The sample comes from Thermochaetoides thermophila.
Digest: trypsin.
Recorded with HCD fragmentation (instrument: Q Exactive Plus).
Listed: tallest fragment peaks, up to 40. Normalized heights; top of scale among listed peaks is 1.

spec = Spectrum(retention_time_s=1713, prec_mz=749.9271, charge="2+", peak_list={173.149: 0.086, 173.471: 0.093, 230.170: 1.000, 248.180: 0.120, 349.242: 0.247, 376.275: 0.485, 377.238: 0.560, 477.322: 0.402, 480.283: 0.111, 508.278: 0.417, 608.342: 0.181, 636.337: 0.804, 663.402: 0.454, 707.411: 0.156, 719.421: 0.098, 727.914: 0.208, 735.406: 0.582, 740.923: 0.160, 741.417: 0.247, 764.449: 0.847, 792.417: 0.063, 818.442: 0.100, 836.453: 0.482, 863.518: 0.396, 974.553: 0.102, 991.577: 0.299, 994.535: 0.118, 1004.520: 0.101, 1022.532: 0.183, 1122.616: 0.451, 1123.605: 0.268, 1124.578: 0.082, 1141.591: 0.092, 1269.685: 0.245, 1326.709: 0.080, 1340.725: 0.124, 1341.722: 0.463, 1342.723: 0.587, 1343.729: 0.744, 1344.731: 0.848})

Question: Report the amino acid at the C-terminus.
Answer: Lysine [K].

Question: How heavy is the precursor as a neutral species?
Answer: 1497.840 Da. Working: subtract the proton mass 1.00728 from the m/z, then multiply by 2.

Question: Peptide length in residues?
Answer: It has 8 residues.

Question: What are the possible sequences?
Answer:
- (+229.16)-FMQVTWTK(+229.16) (99%)

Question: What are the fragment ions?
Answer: cleaved tag (230.170) | a1 (349.242) | y1 (376.275) | b1 (377.238) | y2 (477.322) | a2 (480.283) | b2 (508.278) | a3 (608.342) | b3 (636.337) | y3 (663.402) | a4 (707.411) | b4 (735.406) | p-H2O^2 (740.923) | p-NH3^2 (741.417) | y4 (764.449) | b5-H2O (818.442) | b5 (836.453) | y5 (863.518) | y6-NH3 (974.553) | y6 (991.577) | a6 (994.535) | b6-H2O (1004.520) | b6 (1022.532) | y7 (1122.616)

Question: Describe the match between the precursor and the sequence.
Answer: Calculation gives m/z 749.9283, hence an error of -1.5 ppm.

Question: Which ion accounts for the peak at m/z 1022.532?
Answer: m/z 1022.532, ion b6, the first 6 residues (FMQVTW), charge 1+.

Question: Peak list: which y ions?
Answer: y1, y2, y3, y4, y5, y6 and y7.